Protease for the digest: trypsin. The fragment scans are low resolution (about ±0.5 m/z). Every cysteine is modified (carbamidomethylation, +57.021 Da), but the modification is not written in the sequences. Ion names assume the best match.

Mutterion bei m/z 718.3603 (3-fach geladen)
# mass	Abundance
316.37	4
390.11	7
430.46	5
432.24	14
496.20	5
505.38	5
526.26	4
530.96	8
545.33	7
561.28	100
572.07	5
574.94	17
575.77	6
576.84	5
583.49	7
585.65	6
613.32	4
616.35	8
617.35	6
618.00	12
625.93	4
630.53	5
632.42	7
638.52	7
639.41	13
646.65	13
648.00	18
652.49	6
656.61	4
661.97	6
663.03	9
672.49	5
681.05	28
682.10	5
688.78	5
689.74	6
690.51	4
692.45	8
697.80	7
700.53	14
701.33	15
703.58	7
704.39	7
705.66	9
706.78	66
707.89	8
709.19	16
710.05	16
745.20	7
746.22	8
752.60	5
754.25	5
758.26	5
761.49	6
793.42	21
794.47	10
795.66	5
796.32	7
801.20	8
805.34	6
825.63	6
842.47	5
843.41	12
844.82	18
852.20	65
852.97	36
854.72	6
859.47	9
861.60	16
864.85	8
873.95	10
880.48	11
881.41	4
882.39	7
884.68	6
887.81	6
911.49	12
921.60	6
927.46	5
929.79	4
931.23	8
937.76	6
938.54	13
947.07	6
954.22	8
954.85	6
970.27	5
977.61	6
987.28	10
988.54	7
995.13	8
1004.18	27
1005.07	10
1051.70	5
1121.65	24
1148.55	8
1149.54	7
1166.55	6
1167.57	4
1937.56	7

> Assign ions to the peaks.
y3: 432.24
y4: 545.33
y5: 646.65
y6: 793.42
y7: 880.48
y9: 1051.70
y9(2+): 526.26
y10: 1166.55
y11(2+): 648.00
y13(2+): 761.49
y14(2+): 825.63
y15(2+): 882.39
y16(2+): 947.07
b3: 390.11
b5: 632.42
b6: 746.22
b7: 859.47
b8: 987.28
b12(2+): 681.05
b15(2+): 861.60
b17(2+): 1004.18
y10-H2O(2+): 574.94
b7-NH3: 842.47
b15-H2O(2+): 852.20
y6 isotope: 794.47
y7 isotope: 881.41
y10 isotope: 1167.57

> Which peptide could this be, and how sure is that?
IFENQNLQDGNSFTIWVK
Confidence: 99%